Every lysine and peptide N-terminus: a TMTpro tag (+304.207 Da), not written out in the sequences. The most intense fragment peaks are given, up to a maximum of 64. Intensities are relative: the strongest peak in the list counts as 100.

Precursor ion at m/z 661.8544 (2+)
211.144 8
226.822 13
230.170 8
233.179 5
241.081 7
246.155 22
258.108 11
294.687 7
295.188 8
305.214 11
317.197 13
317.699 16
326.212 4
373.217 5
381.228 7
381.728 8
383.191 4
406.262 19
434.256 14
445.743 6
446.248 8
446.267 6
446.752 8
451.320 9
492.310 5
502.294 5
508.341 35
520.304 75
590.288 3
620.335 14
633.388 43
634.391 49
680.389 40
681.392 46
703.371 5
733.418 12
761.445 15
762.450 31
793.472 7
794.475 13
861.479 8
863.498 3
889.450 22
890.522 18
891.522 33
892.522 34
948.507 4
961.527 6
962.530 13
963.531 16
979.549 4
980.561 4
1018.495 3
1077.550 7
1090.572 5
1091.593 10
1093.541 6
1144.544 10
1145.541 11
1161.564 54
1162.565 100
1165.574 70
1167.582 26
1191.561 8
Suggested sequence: EWLQSEAR 0.90
Modified residues: only the fixed ones | Matched intensity: 13% | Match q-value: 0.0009 | Organism: Bdellovibrio bacteriovorus | Order taken from the database: A7-R8
Interpreted peaks: 246.155 [y2], 305.214 [intact tag], 406.262 [a1], 434.256 [b1], 590.288 [y5], 620.335 [b2], 703.371 [y6], 733.418 [b3], 861.479 [b4], 889.450 [y7], 948.507 [b5], 1077.550 [b6]

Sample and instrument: Taxonomy: Bdellovibrio bacteriovorus HD100. Conditions of this sample: strain: HD100 and K-12 MG1655; material: cell pellet; genotype: wild type; medium: Ca/HEPES buffer. The proteins underwent trypsin digestion. MS instrument: Orbitrap Fusion Lumos.